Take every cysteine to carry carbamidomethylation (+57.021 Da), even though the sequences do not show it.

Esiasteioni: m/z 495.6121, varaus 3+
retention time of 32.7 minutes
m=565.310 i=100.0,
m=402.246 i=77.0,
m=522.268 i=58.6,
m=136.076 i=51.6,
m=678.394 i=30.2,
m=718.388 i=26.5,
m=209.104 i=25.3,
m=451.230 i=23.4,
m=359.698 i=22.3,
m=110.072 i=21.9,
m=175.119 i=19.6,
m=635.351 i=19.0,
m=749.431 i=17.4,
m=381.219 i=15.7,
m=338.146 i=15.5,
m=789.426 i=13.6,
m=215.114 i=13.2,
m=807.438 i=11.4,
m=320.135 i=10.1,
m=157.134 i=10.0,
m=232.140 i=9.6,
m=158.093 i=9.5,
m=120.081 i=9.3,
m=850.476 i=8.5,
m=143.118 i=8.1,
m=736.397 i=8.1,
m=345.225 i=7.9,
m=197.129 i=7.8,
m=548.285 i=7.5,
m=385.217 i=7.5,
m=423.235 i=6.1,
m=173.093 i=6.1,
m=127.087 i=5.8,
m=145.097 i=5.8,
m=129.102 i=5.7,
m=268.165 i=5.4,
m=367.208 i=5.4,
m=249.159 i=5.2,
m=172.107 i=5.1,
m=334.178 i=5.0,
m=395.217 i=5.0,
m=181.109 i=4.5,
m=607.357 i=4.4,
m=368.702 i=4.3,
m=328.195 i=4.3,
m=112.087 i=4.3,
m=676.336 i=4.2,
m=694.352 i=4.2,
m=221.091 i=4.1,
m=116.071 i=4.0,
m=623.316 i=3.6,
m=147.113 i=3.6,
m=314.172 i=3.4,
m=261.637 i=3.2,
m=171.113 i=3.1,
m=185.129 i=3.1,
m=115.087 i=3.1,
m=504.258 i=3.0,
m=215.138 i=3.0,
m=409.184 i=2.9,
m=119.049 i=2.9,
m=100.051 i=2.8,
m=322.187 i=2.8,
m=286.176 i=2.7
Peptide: HAEIALTAIYGIGR (confidence 99%)
Mods: none; Monoisotopic mass: 1483.8147 Da; Precursor error: -0.2 ppm
Ion assignments:
  175.12 y1
  232.14 y2
  345.23 y3
  402.25 y4
  565.31 y5
  678.39 y6
  749.43 y7
  850.48 y8
  209.10 b2
  338.15 b3
  451.23 b4
  522.27 b5
  261.64 b5(2+)
  635.35 b6
  736.40 b7
  368.70 b7(2+)
  807.44 b8
  158.09 y1-NH3
  215.11 y2-NH3
  328.20 y3-NH3
  385.22 y4-NH3
  548.29 y5-NH3
  320.14 b3-H2O
  504.26 b5-H2O
  718.39 b7-H2O
  359.70 b7-H2O(2+)
  789.43 b8-H2O
  395.22 b8-H2O(2+)
  181.11 a2
  423.24 a4
  607.36 a6
  143.12 internal-GI-CO
  145.10 internal-TA-CO
  157.13 internal-IA-CO
  171.11 internal-GI
  173.09 internal-TA
  185.13 internal-IA
  197.13 internal-LT-H2O
  215.14 internal-LT
  221.09 internal-YG
  268.17 internal-ALT-H2O
  286.18 internal-ALT
  314.17 internal-AEI
  334.18 internal-IYG
  110.07 imm. H
  112.09 imm. R-NH3
  136.08 imm. Y

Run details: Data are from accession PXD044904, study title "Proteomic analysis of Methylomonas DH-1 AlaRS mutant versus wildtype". The biological source of the sample is Methylomonas sp. The study asks why a single-point mutation (L219M) in alanyl-tRNA synthetase raises lactate tolerance in the methanotroph Methylomonas sp. DH-1. Whole-cell proteomes of strains carrying wild-type AlaRS or AlaRS L219M were compared under normal growth and lactate stress. The sample: strain: DH-1; material: cells; medium: nitrate mineral salts medium with 20% methane. The digesting enzyme was trypsin. How were the spectra acquired? On Q Exactive Plus, using HCD.